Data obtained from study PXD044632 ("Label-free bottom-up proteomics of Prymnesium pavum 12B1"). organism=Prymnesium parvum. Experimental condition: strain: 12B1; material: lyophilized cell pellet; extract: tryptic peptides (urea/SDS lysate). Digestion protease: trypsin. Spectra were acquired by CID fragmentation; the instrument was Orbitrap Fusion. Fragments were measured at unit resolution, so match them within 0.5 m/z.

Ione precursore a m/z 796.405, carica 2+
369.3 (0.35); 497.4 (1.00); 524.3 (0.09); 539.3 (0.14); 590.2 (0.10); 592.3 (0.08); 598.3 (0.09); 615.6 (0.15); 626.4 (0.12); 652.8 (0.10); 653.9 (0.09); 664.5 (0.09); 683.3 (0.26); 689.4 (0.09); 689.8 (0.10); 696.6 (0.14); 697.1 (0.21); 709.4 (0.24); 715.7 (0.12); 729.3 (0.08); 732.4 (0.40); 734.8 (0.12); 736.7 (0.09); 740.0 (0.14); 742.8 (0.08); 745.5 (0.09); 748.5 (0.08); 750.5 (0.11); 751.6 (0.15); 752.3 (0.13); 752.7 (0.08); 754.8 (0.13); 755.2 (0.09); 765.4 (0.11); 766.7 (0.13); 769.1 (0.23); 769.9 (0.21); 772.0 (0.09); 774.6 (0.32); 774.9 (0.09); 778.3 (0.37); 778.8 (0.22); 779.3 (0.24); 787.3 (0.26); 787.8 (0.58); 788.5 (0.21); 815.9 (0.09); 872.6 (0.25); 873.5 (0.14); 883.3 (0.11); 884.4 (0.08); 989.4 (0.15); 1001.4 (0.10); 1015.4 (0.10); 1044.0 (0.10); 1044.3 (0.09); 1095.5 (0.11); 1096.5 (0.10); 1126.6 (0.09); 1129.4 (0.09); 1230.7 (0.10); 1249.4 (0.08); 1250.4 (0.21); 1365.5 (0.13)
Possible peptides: {"LTFTEQYPDKPPR": "99%"}
Formula: C73H110N18O22
Intensity explained: 31%
Bond coverage: 9 of 12
Organism: Prymnesium parvum
Observed mass: 1590.795 Da
Residues the ladder does not order: P8-D9, P11-R13
Peaks accounted for:
m/z 369.3: y3
m/z 497.4: y4
m/z 592.3: b5
m/z 689.4: y11 2+
m/z 709.4: y6
m/z 740.0: y12 2+
m/z 787.8: prec-H2O 2+
m/z 872.6: y7
m/z 873.5: y7 isotope
m/z 883.3: b7
m/z 1095.5: b9
m/z 1129.4: y9
m/z 1230.7: y10